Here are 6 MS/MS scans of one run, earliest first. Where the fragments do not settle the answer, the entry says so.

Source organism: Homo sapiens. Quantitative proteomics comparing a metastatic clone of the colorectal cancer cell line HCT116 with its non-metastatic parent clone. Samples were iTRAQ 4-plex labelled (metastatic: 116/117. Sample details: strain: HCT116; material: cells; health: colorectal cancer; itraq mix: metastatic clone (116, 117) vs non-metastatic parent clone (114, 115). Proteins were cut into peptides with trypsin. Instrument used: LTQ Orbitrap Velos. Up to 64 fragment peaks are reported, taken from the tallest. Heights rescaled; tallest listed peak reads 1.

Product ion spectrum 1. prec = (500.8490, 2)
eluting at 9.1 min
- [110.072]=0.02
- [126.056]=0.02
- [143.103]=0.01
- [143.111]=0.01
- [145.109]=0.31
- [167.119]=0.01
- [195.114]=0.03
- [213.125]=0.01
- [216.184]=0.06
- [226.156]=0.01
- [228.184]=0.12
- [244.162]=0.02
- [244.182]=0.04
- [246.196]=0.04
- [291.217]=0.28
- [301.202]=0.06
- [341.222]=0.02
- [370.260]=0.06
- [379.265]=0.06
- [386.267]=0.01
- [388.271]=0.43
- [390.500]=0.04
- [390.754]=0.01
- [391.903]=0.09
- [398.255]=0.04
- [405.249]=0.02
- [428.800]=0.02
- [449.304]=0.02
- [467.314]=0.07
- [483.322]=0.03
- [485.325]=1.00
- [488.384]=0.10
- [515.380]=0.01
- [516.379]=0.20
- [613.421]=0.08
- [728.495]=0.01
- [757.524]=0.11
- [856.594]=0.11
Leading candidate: no peptide assigned

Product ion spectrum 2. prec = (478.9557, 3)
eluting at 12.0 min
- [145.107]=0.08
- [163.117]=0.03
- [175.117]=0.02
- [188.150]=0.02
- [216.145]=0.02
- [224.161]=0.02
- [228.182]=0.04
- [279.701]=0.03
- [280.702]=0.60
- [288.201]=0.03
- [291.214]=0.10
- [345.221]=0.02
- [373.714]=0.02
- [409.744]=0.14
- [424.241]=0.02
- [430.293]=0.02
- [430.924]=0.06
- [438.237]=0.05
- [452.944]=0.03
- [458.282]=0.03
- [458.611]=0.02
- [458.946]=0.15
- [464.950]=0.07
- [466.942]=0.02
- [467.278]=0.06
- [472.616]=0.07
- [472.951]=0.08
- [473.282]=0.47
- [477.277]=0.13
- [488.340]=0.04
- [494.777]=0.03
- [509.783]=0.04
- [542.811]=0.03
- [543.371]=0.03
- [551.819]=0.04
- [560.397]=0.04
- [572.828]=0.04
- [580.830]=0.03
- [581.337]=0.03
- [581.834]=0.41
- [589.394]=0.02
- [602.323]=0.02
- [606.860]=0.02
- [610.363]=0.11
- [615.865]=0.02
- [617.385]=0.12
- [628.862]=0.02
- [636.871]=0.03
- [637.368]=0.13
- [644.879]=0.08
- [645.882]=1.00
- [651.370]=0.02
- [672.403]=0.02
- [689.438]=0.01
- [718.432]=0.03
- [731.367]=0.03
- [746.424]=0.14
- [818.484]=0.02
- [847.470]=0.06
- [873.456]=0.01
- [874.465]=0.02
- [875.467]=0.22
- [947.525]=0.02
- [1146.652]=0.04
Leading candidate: [iTRAQ4plex]-AK[iTRAQ4plex]EEELRK[iTRAQ4plex], fairly confident, 90%
Modifications: an iTRAQ 4-plex tag on the N-terminus, an iTRAQ 4-plex tag on K2 and an iTRAQ 4-plex tag on K8; Intensity explained: 47%
Matched peaks: 280.702 [y3 2+], 473.282 [precursor-NH3 3+], 875.467 [b5], 409.744 [y5 2+], 746.424 [b4], 617.385 [b3], 610.363 [y7 2+], 291.214 [y1], 472.951 [precursor-H2O 3+], 145.107 [tag ion], 847.470 [a5], 438.237 [b5 2+], 572.828 [b7 2+], 560.397 [y3], 488.340 [b2], 543.371 [y3-NH3], 494.777 [b6 2+], 718.432 [a4], 216.145 [b1], 818.484 [y5], 188.150 [a1], 947.525 [y6], 224.161 [y2 2+], 345.221 [y4 2+], 373.714 [b4 2+], 689.438 [y4]

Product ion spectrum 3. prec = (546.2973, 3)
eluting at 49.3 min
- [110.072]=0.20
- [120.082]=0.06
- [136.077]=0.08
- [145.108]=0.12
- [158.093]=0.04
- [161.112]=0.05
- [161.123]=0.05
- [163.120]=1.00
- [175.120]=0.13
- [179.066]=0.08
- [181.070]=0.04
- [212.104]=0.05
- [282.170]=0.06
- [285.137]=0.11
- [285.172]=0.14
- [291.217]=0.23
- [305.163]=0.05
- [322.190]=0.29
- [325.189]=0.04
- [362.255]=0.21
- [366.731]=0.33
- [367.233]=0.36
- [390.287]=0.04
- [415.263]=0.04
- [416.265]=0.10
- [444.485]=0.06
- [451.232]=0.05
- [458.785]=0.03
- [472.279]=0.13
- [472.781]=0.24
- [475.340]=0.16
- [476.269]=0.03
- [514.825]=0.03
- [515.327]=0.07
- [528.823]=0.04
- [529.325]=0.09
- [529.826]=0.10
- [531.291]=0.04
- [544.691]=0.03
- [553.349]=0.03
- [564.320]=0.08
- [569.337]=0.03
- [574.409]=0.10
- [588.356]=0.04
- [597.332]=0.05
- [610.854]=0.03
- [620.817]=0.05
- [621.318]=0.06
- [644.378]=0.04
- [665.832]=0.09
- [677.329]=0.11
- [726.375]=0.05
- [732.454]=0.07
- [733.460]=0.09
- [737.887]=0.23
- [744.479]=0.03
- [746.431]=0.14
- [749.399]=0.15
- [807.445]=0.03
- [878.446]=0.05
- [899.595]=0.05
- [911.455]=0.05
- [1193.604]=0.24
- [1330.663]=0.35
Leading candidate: unidentified

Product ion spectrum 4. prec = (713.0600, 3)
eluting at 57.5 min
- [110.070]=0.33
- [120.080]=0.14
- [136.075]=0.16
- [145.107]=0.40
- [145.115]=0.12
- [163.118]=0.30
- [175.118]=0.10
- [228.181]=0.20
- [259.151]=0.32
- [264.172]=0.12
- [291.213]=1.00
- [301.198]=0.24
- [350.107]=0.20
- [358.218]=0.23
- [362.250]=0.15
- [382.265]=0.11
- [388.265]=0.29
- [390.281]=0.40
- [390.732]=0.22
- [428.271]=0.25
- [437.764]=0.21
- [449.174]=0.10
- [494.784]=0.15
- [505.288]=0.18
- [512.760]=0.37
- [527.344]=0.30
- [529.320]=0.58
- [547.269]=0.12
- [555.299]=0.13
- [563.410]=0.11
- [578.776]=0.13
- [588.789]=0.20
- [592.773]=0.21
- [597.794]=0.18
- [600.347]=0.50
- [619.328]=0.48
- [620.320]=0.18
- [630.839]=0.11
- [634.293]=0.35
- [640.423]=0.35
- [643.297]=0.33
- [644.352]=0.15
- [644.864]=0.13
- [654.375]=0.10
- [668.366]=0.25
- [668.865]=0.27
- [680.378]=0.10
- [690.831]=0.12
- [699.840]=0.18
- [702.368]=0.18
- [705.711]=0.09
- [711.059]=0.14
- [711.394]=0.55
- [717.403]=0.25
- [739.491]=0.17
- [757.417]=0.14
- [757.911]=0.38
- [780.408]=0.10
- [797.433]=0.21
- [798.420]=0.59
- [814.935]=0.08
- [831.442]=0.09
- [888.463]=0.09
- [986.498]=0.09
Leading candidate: [iTRAQ4plex]-FK[iTRAQ4plex]ESEDC[Carbamidomethyl]TLVLHK[iTRAQ4plex]V, fairly confident, 95%
Modifications: an iTRAQ 4-plex tag on the N-terminus, an iTRAQ 4-plex tag on K2, carbamidomethylation on C7 and an iTRAQ 4-plex tag on K13; Intensity explained: 25%
Matched peaks: 390.281 [y2], 145.107 [tag ion], 512.760 [b6 2+], 634.293 [b8-H2O 2+], 640.423 [y4], 643.297 [b8 2+], 110.070 [imm H], 527.344 [y3], 592.773 [b7 2+], 699.840 [b9 2+], 739.491 [y5], 120.080 [imm F], 690.831 [b9-H2O 2+], 264.172 [y3 2+]

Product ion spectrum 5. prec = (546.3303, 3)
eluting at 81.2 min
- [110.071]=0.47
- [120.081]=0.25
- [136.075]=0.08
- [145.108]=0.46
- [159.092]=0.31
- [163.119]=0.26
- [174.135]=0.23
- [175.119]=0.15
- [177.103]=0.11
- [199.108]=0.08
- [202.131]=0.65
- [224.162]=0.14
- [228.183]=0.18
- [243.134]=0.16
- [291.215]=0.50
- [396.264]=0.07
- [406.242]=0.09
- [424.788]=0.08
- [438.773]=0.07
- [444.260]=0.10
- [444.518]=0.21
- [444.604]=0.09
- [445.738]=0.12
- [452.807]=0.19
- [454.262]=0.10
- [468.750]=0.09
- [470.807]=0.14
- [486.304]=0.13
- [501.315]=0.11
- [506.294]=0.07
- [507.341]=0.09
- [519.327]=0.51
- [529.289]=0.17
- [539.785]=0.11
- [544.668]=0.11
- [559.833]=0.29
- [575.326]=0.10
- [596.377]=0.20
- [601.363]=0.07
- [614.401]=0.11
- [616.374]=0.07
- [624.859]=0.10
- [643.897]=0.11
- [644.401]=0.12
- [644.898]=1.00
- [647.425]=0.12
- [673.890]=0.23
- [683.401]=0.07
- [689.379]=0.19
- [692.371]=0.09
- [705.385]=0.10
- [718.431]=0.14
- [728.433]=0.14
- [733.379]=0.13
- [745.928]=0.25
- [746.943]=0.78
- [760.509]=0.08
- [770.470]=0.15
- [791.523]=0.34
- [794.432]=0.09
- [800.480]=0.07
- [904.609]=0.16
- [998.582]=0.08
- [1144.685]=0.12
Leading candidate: [iTRAQ4plex]-GFPTWLK[iTRAQ4plex]LDK[iTRAQ4plex], fairly confident, 95%
Modifications: an iTRAQ 4-plex tag on the N-terminus, an iTRAQ 4-plex tag on K7 and an iTRAQ 4-plex tag on K10; Intensity explained: 54%
Matched peaks: 644.898 [y8 2+], 202.131 [b1], 519.327 [y3], 291.215 [y1], 145.108 [tag ion], 791.523 [y4], 159.092 [imm W], 559.833 [b7 2+], 120.081 [imm F], 174.135 [a1], 673.890 [b9 2+], 596.377 [y7 2+], 452.807 [y5 2+], 529.289 [b4-H2O], 904.609 [y5], 770.470 [internal-PTWLK[iTRAQ4plex]], 718.431 [y9 2+], 733.379 [b5], 501.315 [y3-H2O], 614.401 [internal-LK[iTRAQ4plex]LD], 705.385 [a5], 406.242 [y2], 199.108 [internal-PT], 616.374 [b8 2+], 396.264 [y4 2+]

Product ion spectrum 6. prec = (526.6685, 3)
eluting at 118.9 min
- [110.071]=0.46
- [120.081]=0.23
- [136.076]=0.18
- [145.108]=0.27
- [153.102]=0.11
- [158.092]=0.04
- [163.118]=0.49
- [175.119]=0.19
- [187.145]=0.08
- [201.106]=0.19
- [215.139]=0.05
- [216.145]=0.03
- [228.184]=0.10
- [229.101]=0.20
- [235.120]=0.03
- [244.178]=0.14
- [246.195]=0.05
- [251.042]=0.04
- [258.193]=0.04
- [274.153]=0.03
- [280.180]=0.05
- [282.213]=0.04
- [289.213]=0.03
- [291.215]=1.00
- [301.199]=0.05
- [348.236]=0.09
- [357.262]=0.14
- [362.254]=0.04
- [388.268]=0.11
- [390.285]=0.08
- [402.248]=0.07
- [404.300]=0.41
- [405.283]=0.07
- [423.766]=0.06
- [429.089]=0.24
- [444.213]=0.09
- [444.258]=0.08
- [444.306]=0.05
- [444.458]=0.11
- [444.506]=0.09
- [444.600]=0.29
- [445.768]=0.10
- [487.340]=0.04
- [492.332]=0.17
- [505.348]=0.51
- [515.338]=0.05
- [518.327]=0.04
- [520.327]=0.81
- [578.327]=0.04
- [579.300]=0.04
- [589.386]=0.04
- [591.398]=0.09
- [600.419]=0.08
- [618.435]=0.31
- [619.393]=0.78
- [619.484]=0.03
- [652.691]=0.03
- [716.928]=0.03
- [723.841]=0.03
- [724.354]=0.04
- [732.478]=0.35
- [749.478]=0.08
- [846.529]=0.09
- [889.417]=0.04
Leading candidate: [iTRAQ4plex]-VIYVLPMLTIK[iTRAQ4plex], confident, 99%
Modifications: an iTRAQ 4-plex tag on the N-terminus and an iTRAQ 4-plex tag on K11; Intensity explained: 61%
Matched peaks: 291.215 [y1], 520.327 [b3], 619.393 [b4], 505.348 [y3], 404.300 [y2], 732.478 [b5], 618.435 [y4], 145.108 [tag ion], 229.101 [internal-PM], 201.106 [internal-PM-CO], 136.076 [imm Y], 492.332 [a3], 357.262 [b2], 244.178 [b1], 846.529 [y6], 591.398 [a4], 749.478 [y5], 187.145 [internal-LT-CO], 600.419 [y4-H2O], 423.766 [y6 2+], 215.139 [internal-LT], 487.340 [y3-H2O]